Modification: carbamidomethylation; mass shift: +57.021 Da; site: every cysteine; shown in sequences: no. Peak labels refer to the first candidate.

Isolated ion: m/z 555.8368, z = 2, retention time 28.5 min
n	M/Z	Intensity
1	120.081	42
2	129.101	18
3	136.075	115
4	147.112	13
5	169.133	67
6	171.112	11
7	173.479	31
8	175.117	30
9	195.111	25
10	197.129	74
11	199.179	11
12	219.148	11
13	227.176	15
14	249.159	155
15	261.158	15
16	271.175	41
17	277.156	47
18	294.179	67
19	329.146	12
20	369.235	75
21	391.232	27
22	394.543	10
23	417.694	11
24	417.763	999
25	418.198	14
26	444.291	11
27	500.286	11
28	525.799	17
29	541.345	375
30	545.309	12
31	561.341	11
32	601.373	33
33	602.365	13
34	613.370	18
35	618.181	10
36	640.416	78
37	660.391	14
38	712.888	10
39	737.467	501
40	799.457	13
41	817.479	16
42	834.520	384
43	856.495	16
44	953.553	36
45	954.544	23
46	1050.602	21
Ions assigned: 175.12 is y1, 444.29 is y4, 541.35 is y5, 271.18 is y5²⁺, 640.42 is y6, 737.47 is y7, 369.24 is y7²⁺, 834.52 is y8, 417.76 is y8²⁺, 277.16 is b2, 817.48 is y8-NH3, 249.16 is a2, 169.13 is int PV-CO, 171.11 is int GI, 195.11 is int PP, 197.13 is int PV, 294.18 is int PPV, 391.23 is int PPVP, 561.34 is int PPVPGI, 136.08 is immonium Y
Suggested sequence: LYPPVPGIVR, high, 99%
PTMs: none; Theoretical neutral mass: 1109.6597 Da; Precursor mass error: -0.6 ppm; Intensity explained: 87%; Cleavages seen: 6 of 9; Stretches of unproven order: L1-Y2, G7-V9

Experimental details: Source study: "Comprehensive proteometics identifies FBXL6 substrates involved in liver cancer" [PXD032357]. Sample species: Mus musculus. Sample details: material: liver tissue; health: tumour-adjacent tissue. Digestion: trypsin. MS instrument: Orbitrap Fusion | fragmentation: HCD.